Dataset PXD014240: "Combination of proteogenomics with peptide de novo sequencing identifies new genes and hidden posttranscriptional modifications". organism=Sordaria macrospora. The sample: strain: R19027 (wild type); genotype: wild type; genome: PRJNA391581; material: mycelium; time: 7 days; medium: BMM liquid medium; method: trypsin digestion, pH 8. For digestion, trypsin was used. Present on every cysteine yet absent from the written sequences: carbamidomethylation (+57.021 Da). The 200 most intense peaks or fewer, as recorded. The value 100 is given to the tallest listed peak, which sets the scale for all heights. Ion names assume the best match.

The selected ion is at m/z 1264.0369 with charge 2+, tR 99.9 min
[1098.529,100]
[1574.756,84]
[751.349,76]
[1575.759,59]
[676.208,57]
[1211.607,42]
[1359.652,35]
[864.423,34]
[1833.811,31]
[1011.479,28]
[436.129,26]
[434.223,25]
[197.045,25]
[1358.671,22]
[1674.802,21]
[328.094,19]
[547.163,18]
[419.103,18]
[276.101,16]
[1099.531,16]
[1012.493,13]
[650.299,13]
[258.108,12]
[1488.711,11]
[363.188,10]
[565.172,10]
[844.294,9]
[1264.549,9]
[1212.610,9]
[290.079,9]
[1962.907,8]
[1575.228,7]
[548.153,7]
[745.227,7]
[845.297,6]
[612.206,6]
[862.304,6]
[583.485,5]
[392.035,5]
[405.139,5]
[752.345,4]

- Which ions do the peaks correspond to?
  363.188: y3 +SEK
434.223: y4 +A
650.299: y6 +SE
751.349: y7 +T
864.423: y8 +I
1098.529: y10 +SF
1211.607: y11 +I
1358.671: y12 +F
1574.756: y14 +SE
1962.907: y17 +ECV
290.079: b2 +EC
565.172: b4 +M(+15.99)Q
419.103: b3-H2O
547.163: b4-H2O
548.153: b4-NH3
676.208: b5-H2O
258.108: int. QE
276.101: int. M(+15.99)Q
436.129: int. CM(+15.99)Q
1099.531: y10 isotope
1212.610: y11 isotope
1575.759: y14 isotope

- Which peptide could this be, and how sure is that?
  ECM(+15.99)QECVSEFISFITSEASEK
Match probability: 99%